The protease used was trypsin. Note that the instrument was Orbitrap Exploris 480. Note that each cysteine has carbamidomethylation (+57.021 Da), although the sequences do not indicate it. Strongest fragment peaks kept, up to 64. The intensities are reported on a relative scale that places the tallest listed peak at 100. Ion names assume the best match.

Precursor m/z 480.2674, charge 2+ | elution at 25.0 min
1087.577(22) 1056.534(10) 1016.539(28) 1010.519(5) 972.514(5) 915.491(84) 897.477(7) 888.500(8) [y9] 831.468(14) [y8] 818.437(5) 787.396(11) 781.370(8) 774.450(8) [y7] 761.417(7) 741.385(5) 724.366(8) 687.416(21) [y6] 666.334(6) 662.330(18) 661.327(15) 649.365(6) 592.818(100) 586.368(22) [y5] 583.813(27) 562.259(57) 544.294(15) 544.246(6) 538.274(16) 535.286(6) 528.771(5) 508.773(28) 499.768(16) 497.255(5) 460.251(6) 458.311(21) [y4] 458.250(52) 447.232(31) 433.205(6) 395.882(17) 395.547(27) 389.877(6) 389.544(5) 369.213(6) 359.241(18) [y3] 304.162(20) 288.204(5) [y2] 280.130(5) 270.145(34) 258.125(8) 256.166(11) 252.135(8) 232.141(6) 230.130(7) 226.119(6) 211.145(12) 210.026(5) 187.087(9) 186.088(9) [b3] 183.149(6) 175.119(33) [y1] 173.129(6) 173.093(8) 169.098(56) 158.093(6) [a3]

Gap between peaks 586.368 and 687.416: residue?
The gap amounts to 101.048; the matching residue is threonine (T) at residue mass 101.048.

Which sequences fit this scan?
1. AGGSTQVALR, 99%
Looks chimeric with: AALPATPEEERKK (3+), giving b3 256.17, y6 818.44, y7 915.49, y8 1016.54, y9 1087.58